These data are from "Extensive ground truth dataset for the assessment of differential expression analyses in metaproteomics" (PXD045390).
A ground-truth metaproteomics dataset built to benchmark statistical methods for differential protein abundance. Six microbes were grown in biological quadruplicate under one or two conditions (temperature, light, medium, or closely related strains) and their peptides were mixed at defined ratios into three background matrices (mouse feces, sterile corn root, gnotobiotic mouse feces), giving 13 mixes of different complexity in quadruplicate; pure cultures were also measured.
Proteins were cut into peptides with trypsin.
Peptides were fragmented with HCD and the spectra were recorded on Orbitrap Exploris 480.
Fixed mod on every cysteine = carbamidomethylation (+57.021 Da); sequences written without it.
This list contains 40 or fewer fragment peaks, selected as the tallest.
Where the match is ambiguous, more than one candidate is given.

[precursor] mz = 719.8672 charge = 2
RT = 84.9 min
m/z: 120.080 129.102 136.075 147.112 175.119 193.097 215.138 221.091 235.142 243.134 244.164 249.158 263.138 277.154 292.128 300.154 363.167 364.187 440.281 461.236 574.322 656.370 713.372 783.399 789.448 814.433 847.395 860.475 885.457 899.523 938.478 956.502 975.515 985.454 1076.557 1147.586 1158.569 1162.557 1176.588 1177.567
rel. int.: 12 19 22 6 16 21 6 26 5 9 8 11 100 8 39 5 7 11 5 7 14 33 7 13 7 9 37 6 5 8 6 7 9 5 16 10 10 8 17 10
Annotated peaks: 263.138 y2 +PF | 364.187 y3 +T | 574.322 y5 +PL | 789.448 y7 +SK | 860.475 y8 +A | 975.515 y9 +D | 1076.557 y10 +T | 1147.586 y11 +A | 221.091 b2 +GY | 292.128 b3 +A | 363.167 b4 +A | 1176.588 b12 | 847.395 b9-H2O | 1158.569 b12-H2O | 193.097 a2 | 215.138 int. LT | 120.080 imm(F) | 136.075 imm(Y)
Best match: GYAATDASKPLTPF, probability 0.99
Modified residues: none; Elemental formula: C66H99N15O21; Calculated monoisotopic mass: 1437.7140 Da; Matched intensity: 64%; Cleavages seen: 9 of 13; Neutral mass: 1437.720 Da; Residues the ladder does not order: G1-Y2, S8-K9, P10-L11, P13-F14